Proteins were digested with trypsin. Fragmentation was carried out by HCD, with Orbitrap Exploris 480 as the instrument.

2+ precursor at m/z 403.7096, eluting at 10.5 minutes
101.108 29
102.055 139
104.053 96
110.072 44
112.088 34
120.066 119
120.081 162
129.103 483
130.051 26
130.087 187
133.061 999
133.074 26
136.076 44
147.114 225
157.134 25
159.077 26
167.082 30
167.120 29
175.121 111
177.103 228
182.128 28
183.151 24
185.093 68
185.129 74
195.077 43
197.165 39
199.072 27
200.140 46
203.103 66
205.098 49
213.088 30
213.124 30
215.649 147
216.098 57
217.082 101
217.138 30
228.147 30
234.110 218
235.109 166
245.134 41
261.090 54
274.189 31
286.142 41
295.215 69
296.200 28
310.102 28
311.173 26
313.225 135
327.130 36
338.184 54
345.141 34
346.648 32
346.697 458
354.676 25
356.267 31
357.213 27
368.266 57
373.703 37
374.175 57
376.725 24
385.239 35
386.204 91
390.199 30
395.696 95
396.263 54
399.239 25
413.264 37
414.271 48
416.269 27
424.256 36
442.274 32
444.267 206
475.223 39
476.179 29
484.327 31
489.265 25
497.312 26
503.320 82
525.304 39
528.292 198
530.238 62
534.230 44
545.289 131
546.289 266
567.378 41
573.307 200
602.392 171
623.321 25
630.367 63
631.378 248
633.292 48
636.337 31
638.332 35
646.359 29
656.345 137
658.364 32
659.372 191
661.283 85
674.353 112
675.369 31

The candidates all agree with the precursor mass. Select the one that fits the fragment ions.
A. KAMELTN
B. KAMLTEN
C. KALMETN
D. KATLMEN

It's C: KALMETN. Series b and y, matched ions: 5 for A, 4 for B, 7 for C and 4 for D.

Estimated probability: 0.95
Fragment ions: 101.108 is a1, 102.055 is E immonium, 104.053 is M immonium, 133.061 is y1, 182.128 is b2-H2O, 200.140 is b2, 216.098 is y2-H2O, 217.082 is y2-NH3, 234.110 is y2, 295.215 is b3-H2O, 296.200 is b3-NH3, 313.225 is b3, 345.141 is y3-H2O, 374.175 is int(LME), 416.269 is a4, 444.267 is b4, 475.223 is int(LMET), 476.179 is y4-H2O, 573.307 is b5, 646.359 is a6, 656.345 is b6-H2O, 661.283 is y6-NH3, 674.353 is b6